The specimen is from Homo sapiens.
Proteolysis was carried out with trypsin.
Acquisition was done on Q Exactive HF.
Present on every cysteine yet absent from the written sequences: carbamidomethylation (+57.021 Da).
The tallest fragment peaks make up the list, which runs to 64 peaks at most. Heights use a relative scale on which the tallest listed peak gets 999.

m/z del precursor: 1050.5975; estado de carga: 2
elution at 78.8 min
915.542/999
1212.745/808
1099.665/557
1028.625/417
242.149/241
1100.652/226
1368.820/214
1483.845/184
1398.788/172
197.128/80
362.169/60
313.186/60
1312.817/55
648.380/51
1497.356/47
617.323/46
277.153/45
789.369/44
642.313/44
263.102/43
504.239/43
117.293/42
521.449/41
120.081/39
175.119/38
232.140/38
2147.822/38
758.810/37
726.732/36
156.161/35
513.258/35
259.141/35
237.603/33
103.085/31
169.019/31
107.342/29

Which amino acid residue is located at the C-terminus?
Arginine (R).

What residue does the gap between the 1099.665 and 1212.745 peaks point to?
The peaks are 113.080 apart, matching leucine or isoleucine (L/I) with residue mass 113.084.

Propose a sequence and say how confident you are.
AAVFDLDGVLALPAVFGVLGR, probability 99%

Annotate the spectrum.
ion	m/z
immonium F	120.081
y1	175.119
y2	232.140
b3	242.149
internal-FD	263.102
internal-VFD	362.169
b5	504.239
b6	617.323
y6	648.380
b8	789.369
y9	915.542
y10	1028.625
y11	1099.665
y12	1212.745
y14	1368.820
y15	1483.845

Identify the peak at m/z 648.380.
The peak at m/z 648.380 belongs to y6, i.e. the last 6 residues (FGVLGR), charge 1+.

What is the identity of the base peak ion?
m/z 915.542 is identified as y9, representing the last 9 residues (PAVFGVLGR), charge 1+.